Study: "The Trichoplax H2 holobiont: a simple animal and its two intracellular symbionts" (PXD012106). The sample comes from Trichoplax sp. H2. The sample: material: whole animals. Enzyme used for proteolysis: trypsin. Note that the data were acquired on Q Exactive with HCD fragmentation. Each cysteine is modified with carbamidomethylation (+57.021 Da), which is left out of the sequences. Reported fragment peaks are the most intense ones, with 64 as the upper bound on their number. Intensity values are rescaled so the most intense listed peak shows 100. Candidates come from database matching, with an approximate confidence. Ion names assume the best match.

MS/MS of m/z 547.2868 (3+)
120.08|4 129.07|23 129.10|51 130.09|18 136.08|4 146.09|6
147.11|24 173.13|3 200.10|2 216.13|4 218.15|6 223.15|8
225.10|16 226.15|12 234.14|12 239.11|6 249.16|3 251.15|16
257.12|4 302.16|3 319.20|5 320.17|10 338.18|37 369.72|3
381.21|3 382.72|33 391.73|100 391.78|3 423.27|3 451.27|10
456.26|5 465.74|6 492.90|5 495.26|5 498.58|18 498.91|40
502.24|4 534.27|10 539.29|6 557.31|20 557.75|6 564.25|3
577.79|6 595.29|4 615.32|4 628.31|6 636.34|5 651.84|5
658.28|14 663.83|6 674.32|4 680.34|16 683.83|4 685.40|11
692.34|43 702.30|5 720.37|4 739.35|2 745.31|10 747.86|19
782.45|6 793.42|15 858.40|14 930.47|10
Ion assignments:
* 147.11 = y1 +K
* 218.15 = y2 +A
* 319.20 = y3 +T
* 456.26 = y4 +H
* 557.31 = y5 +T
* 685.40 = y6 +K
* 782.45 = y7 +P
* 391.73 = y7++
* 595.29 = y10++ +YED
* 651.84 = y11++ +L
* 720.37 = y12++ +H
* 338.18 = b3 +ISH
* 451.27 = b4 +L
* 858.40 = b7 +YED
* 129.10 = y1-H2O
* 130.09 = y1-NH3
* 539.29 = y5-H2O
* 382.72 = y7-H2O++
* 320.17 = b3-H2O
* 173.13 = a2
* 423.27 = a4
* 223.15 = int. HL-CO
* 225.10 = int. SH
* 226.15 = int. PK
* 239.11 = int. TH
* 251.15 = int. HL
* 636.34 = int. PKTHTA
* 136.08 = Imm-Y
Possible identities:
1. ISHLYEDPKTHTAK [almost certain, 99%]
PTMs: none | Monoisotopic mass: 1638.8366 Da | Bond coverage: 10 of 13 | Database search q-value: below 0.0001 | Protein: GDP-mannose 4,6 dehydratase (TRIADDRAFT_50808, B3S7D6) | Residues: 52-65 | Measured neutral mass: 1638.839 Da | Order taken from the database: I1-S2, Y5-D7
Looks chimeric with: GAQGATSHHLGQNFSK, charge 3, m/z 547.27; its peaks: b2 129.07, y2 234.14, b3 257.12, y3 381.21, y4 495.26, y6 680.34, y7 793.42, y8 930.47